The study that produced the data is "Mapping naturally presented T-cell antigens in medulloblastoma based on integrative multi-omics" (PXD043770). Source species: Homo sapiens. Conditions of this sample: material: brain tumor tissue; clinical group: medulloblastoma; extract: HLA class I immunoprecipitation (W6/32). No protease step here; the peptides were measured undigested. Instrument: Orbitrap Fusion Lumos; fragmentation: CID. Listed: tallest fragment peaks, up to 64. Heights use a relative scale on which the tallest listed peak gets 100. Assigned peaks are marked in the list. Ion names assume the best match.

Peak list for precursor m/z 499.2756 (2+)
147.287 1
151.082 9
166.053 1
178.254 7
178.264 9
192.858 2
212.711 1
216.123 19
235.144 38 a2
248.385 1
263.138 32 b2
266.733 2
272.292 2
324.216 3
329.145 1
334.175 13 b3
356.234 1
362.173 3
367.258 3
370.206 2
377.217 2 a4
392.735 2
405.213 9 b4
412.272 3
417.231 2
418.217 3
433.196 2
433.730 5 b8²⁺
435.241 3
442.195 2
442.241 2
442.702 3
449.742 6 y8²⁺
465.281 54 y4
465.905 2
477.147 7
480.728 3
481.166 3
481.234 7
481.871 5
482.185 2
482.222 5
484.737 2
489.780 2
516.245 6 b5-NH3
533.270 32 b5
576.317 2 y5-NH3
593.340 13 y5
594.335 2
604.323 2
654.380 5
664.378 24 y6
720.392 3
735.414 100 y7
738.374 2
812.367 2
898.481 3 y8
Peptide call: VYAAQPHVI
Probability correct: 0.99
Other candidates: none in contention
Calculated monoisotopic mass: 996.5393 Da
Error: -2.6 ppm
Intensity explained: 71%
Protein match: Protein FAM168A (FAM168A, Q92567)
Species: Homo sapiens
Stretches of unproven order: P6-V8